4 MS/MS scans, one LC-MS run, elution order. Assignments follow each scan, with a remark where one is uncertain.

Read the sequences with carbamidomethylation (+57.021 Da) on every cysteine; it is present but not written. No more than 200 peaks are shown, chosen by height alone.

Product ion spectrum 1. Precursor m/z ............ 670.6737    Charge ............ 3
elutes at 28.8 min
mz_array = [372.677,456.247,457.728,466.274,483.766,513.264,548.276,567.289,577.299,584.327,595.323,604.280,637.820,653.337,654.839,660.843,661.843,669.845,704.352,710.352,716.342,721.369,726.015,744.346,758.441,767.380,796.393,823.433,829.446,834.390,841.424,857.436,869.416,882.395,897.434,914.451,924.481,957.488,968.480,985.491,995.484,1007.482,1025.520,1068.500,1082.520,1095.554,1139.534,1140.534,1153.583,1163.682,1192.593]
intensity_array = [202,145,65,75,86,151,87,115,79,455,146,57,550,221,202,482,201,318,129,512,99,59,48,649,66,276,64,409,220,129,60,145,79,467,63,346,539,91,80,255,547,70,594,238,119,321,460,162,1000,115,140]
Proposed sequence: TLHMGIIQMAGGFPYM[+15.9949]VK
Chance of being right: 0.60
Not ruled out: anything else, 0.40
Explained peaks: 457.728 y8^2+, 513.264 b9^2+, 577.299 b11^2+, 653.337 b6, 857.436 y7, 897.434 y8-17, 914.451 y8, 985.491 y9, 1025.520 b9, 1153.583 b11, 1192.593 b12-18

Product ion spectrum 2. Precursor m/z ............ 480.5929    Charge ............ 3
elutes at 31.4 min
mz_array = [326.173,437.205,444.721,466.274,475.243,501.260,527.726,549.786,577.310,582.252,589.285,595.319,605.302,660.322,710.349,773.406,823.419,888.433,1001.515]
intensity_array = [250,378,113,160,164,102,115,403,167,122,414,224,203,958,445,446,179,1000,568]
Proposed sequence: LVEPLDIANYHR
Chance of being right: 0.99
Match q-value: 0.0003; Order not shown by the fragments: L1-E3, Y10-R12
Explained peaks: 326.173 internal VEP, 444.721 y7^2+, 475.243 y3, 501.260 y8^2+, 549.786 y9^2+, 589.285 y4, 605.302 y10-18^2+, 660.322 y5, 773.406 y6, 888.433 y7, 1001.515 y8

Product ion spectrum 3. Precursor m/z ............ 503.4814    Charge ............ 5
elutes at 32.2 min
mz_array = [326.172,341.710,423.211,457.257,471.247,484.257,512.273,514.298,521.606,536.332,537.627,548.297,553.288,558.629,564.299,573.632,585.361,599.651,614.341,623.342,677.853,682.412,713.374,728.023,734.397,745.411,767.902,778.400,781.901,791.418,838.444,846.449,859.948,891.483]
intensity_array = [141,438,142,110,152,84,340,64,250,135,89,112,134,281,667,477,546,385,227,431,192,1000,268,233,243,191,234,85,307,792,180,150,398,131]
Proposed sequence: GVGPHKDHIYLHLNHLPPEVLK
Chance of being right: 0.90
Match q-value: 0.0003; Order not shown by the fragments: G1-I9, Y10-H12, P18-K22
Explained peaks: 326.172 internal PEV, 341.710 y6^2+, 471.247 b9^2+, 573.632 b15^3+, 585.361 y5, 677.853 b12^2+, 682.412 y6, 734.397 b13^2+, 791.418 b14^2+, 859.948 b15^2+

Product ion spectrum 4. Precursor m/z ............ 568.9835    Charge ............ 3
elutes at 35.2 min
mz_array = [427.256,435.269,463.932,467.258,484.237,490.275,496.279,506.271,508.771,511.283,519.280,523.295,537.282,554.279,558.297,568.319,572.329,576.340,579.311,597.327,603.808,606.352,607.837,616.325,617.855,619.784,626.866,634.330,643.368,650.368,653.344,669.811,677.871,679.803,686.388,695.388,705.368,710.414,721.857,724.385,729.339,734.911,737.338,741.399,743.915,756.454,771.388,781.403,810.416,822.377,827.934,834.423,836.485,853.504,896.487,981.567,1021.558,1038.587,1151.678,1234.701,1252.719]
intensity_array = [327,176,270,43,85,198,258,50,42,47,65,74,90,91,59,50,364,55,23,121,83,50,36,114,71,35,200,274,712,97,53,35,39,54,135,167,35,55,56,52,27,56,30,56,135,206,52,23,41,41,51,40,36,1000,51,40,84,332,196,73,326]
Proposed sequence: AFPHTLGQPLAHFLR
Chance of being right: 0.99
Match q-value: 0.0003; Order not shown by the fragments: A1-F2, F13-R15
Explained peaks: 427.256 y7^2+, 435.269 y3, 463.932 y12^3+, 496.279 y13^3+, 506.271 internal PHTLG, 511.283 y9-17^2+, 554.279 b5, 558.297 b11-18^2+, 572.329 y4, 576.340 y10^2+, 617.855 y11-18^2+, 626.866 y11^2+, 634.330 internal PHTLGQ, 643.368 y5, 686.388 y12-18^2+, 695.388 y12^2+, 724.385 b7, 734.911 y13-18^2+, 743.915 y13^2+, 756.454 y6, 834.423 b8-18, 836.485 y7-17, 853.504 y7, 981.567 y8, 1021.558 y9-17, 1038.587 y9, 1151.678 y10, 1234.701 y11-18, 1252.719 y11

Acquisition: Origin (species): Arabidopsis thaliana. In vivo substrate trapping of the chloroplast chaperone CLPC1 in Arabidopsis thaliana. Rosette leaf extracts from plants expressing STREPII-tagged CLPC1 wild type or a Walker B trap mutant were affinity purified and analysed by gel-slice LC-MS/MS to find enriched interactors. Recorded for this sample: material: rosette leaf, StrepTactin affinity eluate. The protease used was trypsin. Instrument | Q Exactive.